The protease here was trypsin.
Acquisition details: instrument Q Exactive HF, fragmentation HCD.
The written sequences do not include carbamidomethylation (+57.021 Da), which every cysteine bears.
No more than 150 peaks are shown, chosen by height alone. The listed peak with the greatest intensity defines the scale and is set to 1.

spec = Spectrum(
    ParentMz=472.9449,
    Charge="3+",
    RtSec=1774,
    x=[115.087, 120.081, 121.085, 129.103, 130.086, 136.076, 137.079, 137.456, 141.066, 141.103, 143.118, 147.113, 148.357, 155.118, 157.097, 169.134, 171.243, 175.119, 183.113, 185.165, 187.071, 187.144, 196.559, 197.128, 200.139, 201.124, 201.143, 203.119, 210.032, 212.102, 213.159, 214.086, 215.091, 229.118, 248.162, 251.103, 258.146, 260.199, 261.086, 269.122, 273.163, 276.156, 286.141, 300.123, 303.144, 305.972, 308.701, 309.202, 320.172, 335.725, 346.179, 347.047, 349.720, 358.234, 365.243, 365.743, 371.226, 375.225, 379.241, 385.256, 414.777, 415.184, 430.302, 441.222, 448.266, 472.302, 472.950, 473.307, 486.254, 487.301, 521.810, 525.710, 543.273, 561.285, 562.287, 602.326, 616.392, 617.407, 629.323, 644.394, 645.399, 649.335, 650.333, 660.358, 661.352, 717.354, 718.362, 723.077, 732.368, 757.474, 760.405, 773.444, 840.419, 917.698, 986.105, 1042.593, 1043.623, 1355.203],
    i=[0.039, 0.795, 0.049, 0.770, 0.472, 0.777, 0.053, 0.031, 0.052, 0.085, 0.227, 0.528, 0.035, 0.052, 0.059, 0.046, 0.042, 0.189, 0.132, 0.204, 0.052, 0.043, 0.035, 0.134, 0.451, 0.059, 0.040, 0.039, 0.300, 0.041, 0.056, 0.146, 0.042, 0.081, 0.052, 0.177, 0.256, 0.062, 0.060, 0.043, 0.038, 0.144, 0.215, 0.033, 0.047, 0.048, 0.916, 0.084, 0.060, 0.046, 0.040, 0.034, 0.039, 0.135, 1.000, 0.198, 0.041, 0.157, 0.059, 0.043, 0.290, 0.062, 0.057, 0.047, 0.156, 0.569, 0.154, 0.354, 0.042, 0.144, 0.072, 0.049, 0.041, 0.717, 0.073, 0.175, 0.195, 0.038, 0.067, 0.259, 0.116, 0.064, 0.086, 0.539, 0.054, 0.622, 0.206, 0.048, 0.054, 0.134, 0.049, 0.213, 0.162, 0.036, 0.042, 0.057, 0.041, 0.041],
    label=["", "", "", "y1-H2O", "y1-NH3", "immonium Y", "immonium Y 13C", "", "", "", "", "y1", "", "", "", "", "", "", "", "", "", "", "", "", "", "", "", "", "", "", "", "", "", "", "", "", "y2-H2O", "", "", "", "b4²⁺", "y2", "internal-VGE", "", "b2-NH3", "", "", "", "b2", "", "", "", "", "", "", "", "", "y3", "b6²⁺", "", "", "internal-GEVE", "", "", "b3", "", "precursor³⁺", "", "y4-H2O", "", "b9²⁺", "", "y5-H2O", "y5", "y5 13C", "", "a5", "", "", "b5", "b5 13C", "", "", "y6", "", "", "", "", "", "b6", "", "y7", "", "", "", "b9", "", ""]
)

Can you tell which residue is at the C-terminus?
Lysine, i.e. K.

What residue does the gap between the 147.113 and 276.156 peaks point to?
It works out to 129.043, which fits glutamate (E) (residue mass 129.043).

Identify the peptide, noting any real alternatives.
YRKPVLVGEVEK
Probability: 99%